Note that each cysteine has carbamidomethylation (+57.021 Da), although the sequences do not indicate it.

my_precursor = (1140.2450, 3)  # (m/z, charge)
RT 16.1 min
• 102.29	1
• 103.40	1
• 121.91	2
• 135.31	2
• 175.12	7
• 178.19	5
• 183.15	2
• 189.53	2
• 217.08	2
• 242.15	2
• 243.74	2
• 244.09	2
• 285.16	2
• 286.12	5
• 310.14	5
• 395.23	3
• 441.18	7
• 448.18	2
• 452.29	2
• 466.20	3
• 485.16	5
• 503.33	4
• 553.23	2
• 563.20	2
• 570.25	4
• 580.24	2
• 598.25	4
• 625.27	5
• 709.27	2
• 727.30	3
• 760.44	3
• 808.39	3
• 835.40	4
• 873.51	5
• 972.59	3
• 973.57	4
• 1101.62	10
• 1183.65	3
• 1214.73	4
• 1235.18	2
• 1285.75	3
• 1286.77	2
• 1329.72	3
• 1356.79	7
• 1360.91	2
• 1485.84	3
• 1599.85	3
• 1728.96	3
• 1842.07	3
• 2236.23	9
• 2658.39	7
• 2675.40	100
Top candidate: SENNGLEPPDMPSPILQNEAALEVLQESIKR
Assignment confidence: fairly high
PTMs: none
Calculated mass: 3417.7086 Da
Precursor error: +1.3 ppm
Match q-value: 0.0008
Fragment matches: 2675.40 = y24; 1101.62 = y9; 2658.39 = y24-NH3; 175.12 = y1; 1356.79 = y12; 441.18 = internal PPDM; 485.16 = b5-NH3; 873.51 = y7; 286.12 = internal NNG; 625.27 = internal PPDMPS; 310.14 = internal PPD; 598.25 = b6-NH3; 1214.73 = y10; 503.33 = y4; 1599.85 = y14; 1285.75 = y11; 760.44 = y6; 1183.65 = y21 2+; 972.59 = y8; 395.23 = internal PSPI; 1329.72 = y24-NH3 2+; 1485.84 = y13; 727.30 = b7-NH3; 452.29 = internal PILQ; 242.15 = internal LQ; 217.08 = b2; 244.09 = internal EN

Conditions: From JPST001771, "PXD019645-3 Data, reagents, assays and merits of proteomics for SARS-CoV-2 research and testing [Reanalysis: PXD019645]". Protein digestion was performed with trypsin. MS/MS acquired on Orbitrap Fusion Lumos.